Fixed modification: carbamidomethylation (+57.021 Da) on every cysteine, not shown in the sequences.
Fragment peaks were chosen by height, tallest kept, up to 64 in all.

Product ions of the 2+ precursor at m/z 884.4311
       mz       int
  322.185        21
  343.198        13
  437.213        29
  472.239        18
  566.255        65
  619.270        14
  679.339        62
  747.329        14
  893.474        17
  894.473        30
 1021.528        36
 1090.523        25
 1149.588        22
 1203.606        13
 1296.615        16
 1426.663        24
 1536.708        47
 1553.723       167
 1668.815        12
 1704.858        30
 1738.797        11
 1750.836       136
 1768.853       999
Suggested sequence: TIQEM[+15.9949]QQK[+86.0368]LEDFR (prob. 0.90)
PTMs: oxidation on M5 and hydroxyisobutyrylation on K8; Theoretical neutral mass: 1766.8509 Da; Precursor error: -1.8 ppm; Explained intensity: 30%; Backbone bonds with an ion: 10 of 12; Protein: Alpha-actinin-4 (Actn4, P57780); Location: 325-337; Protein's organism: Mus musculus
Peaks accounted for: 322.185: y2, 343.198: b3, 437.213: y3, 472.239: b4, 566.255: y4, 619.270: b5, 679.339: y5, 747.329: b6, 893.474: y6, 1021.528: y7, 1149.588: y8, 1296.615: y9, 1536.708: y11-NH3, 1553.723: y11

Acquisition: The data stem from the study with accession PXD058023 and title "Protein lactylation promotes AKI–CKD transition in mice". Species sampled: Mus musculus. The sample: material: kidney. Proteolysis: trypsin. Tandem mass spectra were obtained on timsTOF Pro. Multiply charged fragments may be listed at their singly charged m/z, since the data were charge-deconvoluted.